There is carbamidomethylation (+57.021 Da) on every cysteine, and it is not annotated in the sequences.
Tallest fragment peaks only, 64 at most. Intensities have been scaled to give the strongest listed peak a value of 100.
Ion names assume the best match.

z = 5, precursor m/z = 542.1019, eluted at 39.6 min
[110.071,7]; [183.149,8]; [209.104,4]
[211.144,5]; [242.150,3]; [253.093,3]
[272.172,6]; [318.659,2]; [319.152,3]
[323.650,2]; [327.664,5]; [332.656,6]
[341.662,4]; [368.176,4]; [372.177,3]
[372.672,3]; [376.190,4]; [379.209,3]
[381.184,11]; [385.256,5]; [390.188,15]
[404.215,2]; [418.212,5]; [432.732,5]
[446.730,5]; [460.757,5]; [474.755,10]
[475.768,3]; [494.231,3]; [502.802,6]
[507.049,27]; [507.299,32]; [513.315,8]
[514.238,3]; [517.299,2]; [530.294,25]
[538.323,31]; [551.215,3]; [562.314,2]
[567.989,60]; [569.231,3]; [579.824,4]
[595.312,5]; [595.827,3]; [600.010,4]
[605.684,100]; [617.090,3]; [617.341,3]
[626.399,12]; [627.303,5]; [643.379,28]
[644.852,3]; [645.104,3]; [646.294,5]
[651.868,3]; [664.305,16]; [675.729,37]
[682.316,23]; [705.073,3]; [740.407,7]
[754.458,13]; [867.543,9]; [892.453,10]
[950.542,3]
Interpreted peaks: y2+ = 272.172, y3+ = 385.256, y4+ = 513.315, y5+ = 626.399, y6+ = 754.458, y7+ = 867.543, y8++ = 502.802, y9++ = 538.323, y14+++ = 530.294, y15+++ = 567.989, y16+++ = 605.684, y17+++ = 643.379, y18+++ = 675.729, b2+ = 242.150, b3+ = 379.209, b4+ = 494.231, b6+ = 682.316, b6++ = 341.662, b7++ = 390.188, b8+ = 892.453, b8++ = 446.730, b6-H2O+ = 664.305, b6-H2O++ = 332.656, b7-H2O++ = 381.184, internal PL-CO = 183.149, internal AH = 209.104, internal PL = 211.144, internal HD = 253.093, immonium H = 110.071
Likeliest peptide: LQHDTSPLLLGRGQDAHLQLQLPR
Confidence: 0.99
PTMs: none
Explained intensity: 72%
Cleavages seen: 16 of 23
Measured neutral mass: 2705.473 Da
Residues whose order the peaks leave open: L1-Q2, T5-S6, G11-D15, P23-R24

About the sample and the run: The spectra were recorded with HCD fragmentation. No biological sample was used; the peptides were synthesised.